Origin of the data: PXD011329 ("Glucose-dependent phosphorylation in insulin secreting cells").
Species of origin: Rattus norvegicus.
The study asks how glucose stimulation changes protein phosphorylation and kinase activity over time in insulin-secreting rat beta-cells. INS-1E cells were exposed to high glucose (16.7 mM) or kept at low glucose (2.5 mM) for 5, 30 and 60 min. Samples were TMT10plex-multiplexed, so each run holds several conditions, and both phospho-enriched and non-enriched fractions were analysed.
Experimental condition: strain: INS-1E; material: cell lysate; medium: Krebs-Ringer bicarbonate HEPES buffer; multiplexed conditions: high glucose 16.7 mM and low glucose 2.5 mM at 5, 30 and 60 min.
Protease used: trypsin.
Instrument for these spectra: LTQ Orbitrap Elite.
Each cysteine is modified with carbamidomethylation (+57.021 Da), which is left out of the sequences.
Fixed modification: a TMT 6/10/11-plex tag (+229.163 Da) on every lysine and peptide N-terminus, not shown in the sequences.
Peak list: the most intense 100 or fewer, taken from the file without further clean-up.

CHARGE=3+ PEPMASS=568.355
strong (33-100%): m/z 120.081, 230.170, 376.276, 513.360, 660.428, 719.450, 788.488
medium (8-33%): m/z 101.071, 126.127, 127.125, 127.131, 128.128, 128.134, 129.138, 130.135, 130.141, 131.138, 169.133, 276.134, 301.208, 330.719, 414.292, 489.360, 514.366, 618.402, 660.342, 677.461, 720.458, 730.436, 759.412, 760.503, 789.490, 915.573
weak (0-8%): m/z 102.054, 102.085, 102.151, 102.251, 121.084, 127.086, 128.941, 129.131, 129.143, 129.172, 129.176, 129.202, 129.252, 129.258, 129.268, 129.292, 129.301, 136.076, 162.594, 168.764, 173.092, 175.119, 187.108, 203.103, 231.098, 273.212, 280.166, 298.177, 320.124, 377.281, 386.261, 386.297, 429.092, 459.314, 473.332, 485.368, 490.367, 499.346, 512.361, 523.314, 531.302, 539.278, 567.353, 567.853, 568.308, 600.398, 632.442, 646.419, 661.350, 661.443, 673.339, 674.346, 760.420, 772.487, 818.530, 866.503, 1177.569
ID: ALVFQPVTELK (99%)
Formula: C75[13C]8H137N15[15N]2O20; Explained intensity: 73%; Bonds covered: 9 of 10; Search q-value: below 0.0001; From protein: ATP-dependent 6-phosphofructokinase, muscle type (Pfkm, P47858); Residues: 717-727; Species: Rattus norvegicus; Precursor neutral mass: 1702.043 Da; Order not fixed by the main ion series: P6-V7
Fragment annotation:
b_3: 513.360
immonium F: 120.081
y_4: 719.450
b_4: 660.428
y_1: 376.276
b_5: 788.488
whole tag: 230.170
y_2: 489.360
tag reporter: 128.134
tag reporter: 129.138
b_2: 414.292
tag reporter: 130.141
tag reporter: 131.138
tag reporter: 130.135
tag reporter: 126.127
tag reporter: 127.125
tag reporter: 127.131
tag reporter: 128.128
y_3: 618.402
y_6: 915.573
b_1: 301.208
y_4 isotope: 720.458
immonium Q: 101.071
b_5 isotope: 789.490
int. FQ: 276.134
b_3 isotope: 514.366
int. PVT-H2O: 280.166
y_1 isotope: 377.281
y_2 isotope: 490.367
int. PVT: 298.177
y_3-H2O: 600.398
int. TE: 231.098
a_2: 386.297
a_3: 485.368
immonium F isotope: 121.084
int. TE-CO: 203.103
immonium E: 102.054
a_1: 273.212
tag reporter: 129.131
tag reporter: 129.143